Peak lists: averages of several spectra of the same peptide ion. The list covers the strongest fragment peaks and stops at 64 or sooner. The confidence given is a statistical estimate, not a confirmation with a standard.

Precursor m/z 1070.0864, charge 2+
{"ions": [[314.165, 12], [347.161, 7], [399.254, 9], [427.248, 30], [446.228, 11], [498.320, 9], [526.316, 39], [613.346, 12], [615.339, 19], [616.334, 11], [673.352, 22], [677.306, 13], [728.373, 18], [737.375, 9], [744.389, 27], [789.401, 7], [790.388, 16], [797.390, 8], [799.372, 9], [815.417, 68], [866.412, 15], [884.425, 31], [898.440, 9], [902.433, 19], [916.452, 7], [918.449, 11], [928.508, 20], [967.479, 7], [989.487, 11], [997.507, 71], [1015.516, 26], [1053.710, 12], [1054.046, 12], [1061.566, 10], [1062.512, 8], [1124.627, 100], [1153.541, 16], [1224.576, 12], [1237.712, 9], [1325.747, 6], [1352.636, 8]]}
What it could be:
1. VVDLVSDSSIPVIAAGGIVDGR - very strong
Calculated monoisotopic mass: 2138.1583 Da; Backbone bonds with an ion: 13 of 21; Stretches of unproven order: V1-D3, P11-V12, I13-A14, G17-I18, D20-R22
Peak identities: y12 (1124.627), b10-H2O (997.507), b5 (526.316), b9-H2O (884.425), b4 (427.248), y8 (744.389), b10 (1015.516), y7 (673.352), y10 (928.508), b9 (902.433), b7 (728.373), b3 (314.165), b6 (613.346), y4 (446.228), y6 (616.334), p-NH3²⁺ (1061.566), y13 (1237.712), a4 (399.254), a5 (498.320), b8-H2O (797.390), y3 (347.161)

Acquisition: The sample is from Zea mays. Method used for fragmentation: CID.